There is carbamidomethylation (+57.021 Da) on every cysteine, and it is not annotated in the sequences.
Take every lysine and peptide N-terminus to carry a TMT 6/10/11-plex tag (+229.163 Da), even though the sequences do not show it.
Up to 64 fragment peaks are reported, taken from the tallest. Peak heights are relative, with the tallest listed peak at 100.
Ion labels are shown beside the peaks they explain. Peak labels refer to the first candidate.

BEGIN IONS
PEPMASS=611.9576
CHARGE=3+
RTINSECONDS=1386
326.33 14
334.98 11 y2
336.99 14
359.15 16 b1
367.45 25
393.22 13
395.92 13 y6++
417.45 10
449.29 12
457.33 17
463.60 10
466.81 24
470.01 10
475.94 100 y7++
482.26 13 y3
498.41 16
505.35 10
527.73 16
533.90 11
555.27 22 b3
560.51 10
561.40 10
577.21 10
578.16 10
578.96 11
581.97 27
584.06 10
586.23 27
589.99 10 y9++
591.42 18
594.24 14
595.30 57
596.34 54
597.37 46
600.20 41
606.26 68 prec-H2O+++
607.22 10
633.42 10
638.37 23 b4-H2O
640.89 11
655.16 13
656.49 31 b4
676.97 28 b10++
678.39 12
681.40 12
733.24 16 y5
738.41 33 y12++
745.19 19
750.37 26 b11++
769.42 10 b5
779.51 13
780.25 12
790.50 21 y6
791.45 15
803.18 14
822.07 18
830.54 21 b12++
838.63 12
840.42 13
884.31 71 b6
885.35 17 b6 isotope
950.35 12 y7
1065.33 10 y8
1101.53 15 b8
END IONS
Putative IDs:
- EPVTIDCGHNFCR | confident, 99%
PTMs: only the fixed ones
Formula: C74[13C]4H121N22[15N]O24S2
Calculated mass: 1832.8501 Da
Matched intensity: 44%
Bonds covered: 10 of 12
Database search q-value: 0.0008
Measured neutral mass: 1832.851 Da

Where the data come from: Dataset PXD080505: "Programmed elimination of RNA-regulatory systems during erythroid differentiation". Species in the dataset: Homo sapiens and Mus musculus. Sample conditions: material: sorted blood reticulocytes; method: TMT multiplexed, SPS-MS3 with FAIMS; fraction: BPRP fraction 09. Protease: trypsin. MS2 fragmentation method: CID. MS2 resolution: low (0.5 m/z tolerance).